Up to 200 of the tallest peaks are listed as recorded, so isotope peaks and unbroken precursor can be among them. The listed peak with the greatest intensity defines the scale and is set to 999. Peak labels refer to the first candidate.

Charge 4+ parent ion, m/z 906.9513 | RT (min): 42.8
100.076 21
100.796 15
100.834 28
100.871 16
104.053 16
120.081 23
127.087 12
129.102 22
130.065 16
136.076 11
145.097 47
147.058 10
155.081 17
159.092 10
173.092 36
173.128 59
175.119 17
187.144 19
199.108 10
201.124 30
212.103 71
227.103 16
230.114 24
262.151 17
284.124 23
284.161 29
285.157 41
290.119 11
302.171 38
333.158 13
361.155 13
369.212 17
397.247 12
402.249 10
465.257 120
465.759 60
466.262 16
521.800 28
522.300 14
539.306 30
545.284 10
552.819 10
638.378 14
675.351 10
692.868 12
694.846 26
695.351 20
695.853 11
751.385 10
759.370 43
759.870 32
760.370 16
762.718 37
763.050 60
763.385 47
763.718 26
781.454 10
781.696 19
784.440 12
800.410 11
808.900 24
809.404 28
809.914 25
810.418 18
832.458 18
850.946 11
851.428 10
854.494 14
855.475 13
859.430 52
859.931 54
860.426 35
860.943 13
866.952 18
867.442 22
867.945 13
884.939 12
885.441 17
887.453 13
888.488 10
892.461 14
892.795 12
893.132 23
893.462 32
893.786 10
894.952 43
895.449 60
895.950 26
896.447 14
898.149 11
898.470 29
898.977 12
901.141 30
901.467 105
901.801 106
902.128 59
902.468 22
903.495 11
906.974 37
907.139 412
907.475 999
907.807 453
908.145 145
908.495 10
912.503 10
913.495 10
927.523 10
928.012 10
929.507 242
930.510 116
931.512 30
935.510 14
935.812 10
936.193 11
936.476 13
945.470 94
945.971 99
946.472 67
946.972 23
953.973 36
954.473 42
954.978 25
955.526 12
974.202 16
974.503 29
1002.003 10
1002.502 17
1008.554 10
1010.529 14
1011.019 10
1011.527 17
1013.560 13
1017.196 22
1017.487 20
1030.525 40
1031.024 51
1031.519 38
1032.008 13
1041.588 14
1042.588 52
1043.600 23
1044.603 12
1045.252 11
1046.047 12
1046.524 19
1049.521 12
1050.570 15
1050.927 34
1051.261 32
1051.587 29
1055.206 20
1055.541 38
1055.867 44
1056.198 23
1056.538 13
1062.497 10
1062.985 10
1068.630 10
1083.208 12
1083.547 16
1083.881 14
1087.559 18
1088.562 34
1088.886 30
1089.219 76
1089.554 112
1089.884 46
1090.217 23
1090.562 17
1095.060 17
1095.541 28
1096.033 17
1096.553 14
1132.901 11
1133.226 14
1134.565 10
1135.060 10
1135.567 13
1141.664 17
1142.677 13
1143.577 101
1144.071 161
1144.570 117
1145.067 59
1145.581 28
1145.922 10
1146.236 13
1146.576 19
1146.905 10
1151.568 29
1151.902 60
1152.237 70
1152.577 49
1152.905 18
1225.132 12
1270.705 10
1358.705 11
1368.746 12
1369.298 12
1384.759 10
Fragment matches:
- 175.119: y_1 +R
- 402.249: y_3 +LN
- 539.306: y_4 +H
- 638.378: y_5 +V
- 832.458: y_7 +GH
- 929.507: y_8 +P
- 465.257: y_8²⁺
- 1042.588: y_9 +I
- 521.800: y_9²⁺
- 1141.664: y_10 +V
- 1270.705: y_11 +E
- 1384.759: y_12 +N
- 692.868: y_12²⁺
- 866.952: y_15²⁺ +NSF
- 953.973: y_16²⁺ +C(+71.04)
- 1046.047: y_18²⁺ +AI
- 935.510: y_24³⁺
- 1055.206: y_27³⁺ +DED
- 1151.568: y_30³⁺ +GMT
- 173.092: b_2 +AT
- 230.114: b_3 +G
- 361.155: b_4 +M
- 945.470: y_16-NH3²⁺
- 1002.003: y_17-NH3²⁺
- 155.081: b_2-H2O
- 212.103: b_3-H2O
- 145.097: a_2
- 333.158: a_4
- 290.119: internal-TGM
- 104.053: imm M
- 120.081: imm F
- 465.759: y_8²⁺ isotope
- 466.262: y_8²⁺ 2nd isotope
- 522.300: y_9²⁺ isotope
- 930.510: y_8 isotope
- 931.512: y_8 2nd isotope
- 945.971: y_16-NH3²⁺ isotope
- 946.472: y_16-NH3²⁺ 2nd isotope
- 946.972: y_16-NH3²⁺ 3rd isotope
- 954.473: y_16²⁺ isotope
- 954.978: y_16²⁺ 2nd isotope
- 1002.502: y_17-NH3²⁺ isotope
- 1043.600: y_9 isotope
- 1044.603: y_9 2nd isotope
- 1055.541: y_27³⁺ isotope
- 1055.867: y_27³⁺ 2nd isotope
- 1056.198: y_27³⁺ 3rd isotope
- 1142.677: y_10 isotope
- 1151.902: y_30³⁺ isotope
- 1152.237: y_30³⁺ 2nd isotope
- 1152.577: y_30³⁺ 3rd isotope
Candidate sequences:
#1 ATGMTDEDLSRPFIAIC(+71.04)NSFNEVIPGHVHLNR (0.70)
#2 another sequence or form (0.30)
Precursor neutral mass: 3623.776 Da

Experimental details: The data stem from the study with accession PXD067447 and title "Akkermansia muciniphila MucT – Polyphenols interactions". This sample is of Akkermansia muciniphila ATCC BAA-835 origin. Recorded for this sample: strain: MucT (ATCC BAA-835); material: cells; medium: basal medium; treatment: vehicle control; time: 21 h. Proteins were digested with trypsin. Spectra were acquired by HCD fragmentation; the instrument was Orbitrap Exploris 480.